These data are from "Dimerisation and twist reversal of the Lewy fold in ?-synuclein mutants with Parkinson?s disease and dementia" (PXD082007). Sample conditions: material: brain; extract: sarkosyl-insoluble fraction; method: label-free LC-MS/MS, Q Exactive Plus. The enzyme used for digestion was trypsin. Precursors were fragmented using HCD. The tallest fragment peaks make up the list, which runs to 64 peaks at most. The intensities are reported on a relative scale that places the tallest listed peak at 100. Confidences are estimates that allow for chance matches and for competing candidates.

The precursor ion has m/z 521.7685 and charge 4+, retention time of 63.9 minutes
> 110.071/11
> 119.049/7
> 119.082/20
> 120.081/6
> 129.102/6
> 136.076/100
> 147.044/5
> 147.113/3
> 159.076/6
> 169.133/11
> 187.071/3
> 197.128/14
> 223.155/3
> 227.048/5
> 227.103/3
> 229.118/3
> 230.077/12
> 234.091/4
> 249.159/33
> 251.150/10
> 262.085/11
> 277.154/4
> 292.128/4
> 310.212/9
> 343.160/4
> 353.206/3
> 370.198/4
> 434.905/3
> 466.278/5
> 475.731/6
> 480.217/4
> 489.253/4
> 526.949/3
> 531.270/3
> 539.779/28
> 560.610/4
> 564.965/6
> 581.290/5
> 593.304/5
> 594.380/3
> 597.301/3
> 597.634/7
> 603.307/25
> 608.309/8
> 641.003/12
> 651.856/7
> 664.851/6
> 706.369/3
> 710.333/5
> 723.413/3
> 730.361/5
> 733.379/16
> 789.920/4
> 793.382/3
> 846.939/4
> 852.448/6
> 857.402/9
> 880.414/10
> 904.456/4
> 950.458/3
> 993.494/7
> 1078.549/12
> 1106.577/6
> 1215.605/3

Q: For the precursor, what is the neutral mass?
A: A neutral mass of 2083.045 Da follows from (m/z − 1.00728) × 4.

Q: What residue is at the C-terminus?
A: Lysine (K)

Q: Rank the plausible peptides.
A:
- YLDNIHLHPEEEKYRK (very high)

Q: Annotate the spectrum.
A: 147.113 -> y(1)+ | 466.278 -> y(3)+ | 723.413 -> y(5)+ | 852.448 -> y(6)+ | 1078.549 -> y(8)+ | 539.779 -> y(8)++ | 1215.605 -> y(9)+ | 608.309 -> y(9)++ | 664.851 -> y(10)++ | 733.379 -> y(11)++ | 489.253 -> y(11)+++ | 789.920 -> y(12)++ | 526.949 -> y(12)+++ | 846.939 -> y(13)++ | 564.965 -> y(13)+++ | 904.456 -> y(14)++ | 603.307 -> y(14)+++ | 641.003 -> y(15)+++ | 277.154 -> b(2)+ | 129.102 -> y(1)-H2O+ | 353.206 -> y(5)-H2O++ | 531.270 -> y(8)-NH3++ | 249.159 -> a(2)+ | 223.155 -> internal IH-CO | 227.103 -> internal PE | 229.118 -> internal LD | 230.077 -> internal DN | 251.150 -> internal IH | 343.160 -> internal LDN | 480.217 -> internal DNIH | 110.071 -> imm H | 136.076 -> imm Y
Likely co-fragmented peptide: TC(+57.02)PVIISSTAHYSK, charge 3, m/z 521.93; its peaks: 262.085 -> b(2)+ | 793.382 -> y(7)+ | 880.414 -> y(8)+ | 993.494 -> y(9)+ | 1106.577 -> y(10)+